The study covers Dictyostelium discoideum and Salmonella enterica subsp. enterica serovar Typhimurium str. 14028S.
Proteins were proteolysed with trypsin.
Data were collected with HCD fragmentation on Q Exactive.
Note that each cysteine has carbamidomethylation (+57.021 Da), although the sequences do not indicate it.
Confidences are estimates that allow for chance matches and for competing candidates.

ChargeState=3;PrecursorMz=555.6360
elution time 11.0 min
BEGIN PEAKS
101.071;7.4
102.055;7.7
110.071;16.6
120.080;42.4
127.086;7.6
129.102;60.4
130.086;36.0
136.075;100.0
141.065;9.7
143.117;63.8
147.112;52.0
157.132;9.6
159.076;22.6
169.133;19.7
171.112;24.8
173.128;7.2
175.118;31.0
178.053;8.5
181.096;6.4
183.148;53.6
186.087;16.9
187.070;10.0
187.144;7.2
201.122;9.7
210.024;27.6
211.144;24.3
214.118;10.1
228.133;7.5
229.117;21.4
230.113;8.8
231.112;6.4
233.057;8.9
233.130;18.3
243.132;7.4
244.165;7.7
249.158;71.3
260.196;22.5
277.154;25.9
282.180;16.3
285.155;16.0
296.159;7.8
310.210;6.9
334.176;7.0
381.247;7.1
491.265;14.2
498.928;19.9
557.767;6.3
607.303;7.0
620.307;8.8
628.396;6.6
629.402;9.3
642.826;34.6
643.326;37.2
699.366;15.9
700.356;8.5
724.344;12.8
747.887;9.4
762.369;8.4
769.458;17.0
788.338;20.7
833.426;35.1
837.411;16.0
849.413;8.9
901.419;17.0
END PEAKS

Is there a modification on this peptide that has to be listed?
Yes. To report: oxidation on M13.

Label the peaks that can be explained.
101.071 is imm(Q); 110.071 is imm(H); 143.117 is a2; 171.112 is b2; 175.118 is y1; 381.247 is b4; 498.928 is y13 3+; 557.767 is y9 2+; 607.303 is y10 2+; 642.826 is y11 2+; 643.326 is y11 2+ iso1; 699.366 is y12 2+; 724.344 is y6-CH4SO; 747.887 is y13 2+; 788.338 is y6; 901.419 is y7

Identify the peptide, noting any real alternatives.
AVPLAVNVISHNM(ox)QR - 0.99